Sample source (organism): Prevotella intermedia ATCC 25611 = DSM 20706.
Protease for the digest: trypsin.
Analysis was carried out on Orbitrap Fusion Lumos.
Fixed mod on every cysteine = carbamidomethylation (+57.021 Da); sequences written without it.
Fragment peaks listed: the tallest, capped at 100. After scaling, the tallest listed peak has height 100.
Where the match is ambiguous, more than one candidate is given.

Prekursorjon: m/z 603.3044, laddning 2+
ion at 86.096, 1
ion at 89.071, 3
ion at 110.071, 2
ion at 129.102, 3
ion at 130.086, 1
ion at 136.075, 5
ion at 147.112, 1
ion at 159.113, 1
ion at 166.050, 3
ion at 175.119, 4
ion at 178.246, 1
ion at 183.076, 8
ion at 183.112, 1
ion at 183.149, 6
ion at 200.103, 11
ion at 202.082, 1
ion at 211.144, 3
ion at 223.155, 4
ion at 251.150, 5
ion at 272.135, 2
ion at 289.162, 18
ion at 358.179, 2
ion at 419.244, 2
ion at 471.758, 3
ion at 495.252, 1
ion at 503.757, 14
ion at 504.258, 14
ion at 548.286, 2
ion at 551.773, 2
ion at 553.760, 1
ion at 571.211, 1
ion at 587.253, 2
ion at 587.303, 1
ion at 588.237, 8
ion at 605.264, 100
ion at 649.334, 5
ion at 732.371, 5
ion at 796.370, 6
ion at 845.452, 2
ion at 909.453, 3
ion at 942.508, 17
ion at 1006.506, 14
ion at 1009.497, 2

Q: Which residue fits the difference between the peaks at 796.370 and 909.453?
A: Delta = 113.083; match: leucine or isoleucine (L/I) (residue mass 113.084).

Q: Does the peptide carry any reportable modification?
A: Yes. Mods: oxidation on M5.

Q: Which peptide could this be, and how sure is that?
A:
1. AQPLM(ox)TEIMR (confidence 0.99)

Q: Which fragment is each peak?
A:
86.10 → Imm-L/I
175.12 → y1
183.08 → b2-NH3
200.10 → b2
358.18 → int PLM(ox)
419.24 → y3
471.76 → y8-CH4SO^2
503.76 → y8^2
504.26 → y8^2 M+1
548.29 → y4
649.33 → y5
732.37 → y6-CH4SO
796.37 → y6
845.45 → y7-CH4SO
909.45 → y7
942.51 → y8-CH4SO
1006.51 → y8

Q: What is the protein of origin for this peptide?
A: Purine nucleoside phosphorylase (CTI16_02890, A0A246EUJ0), residues 254 to 263; it is shared, with other genes numbering 8.

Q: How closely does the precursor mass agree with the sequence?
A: With a calculated m/z of 603.3045, the error comes to -0.1 ppm.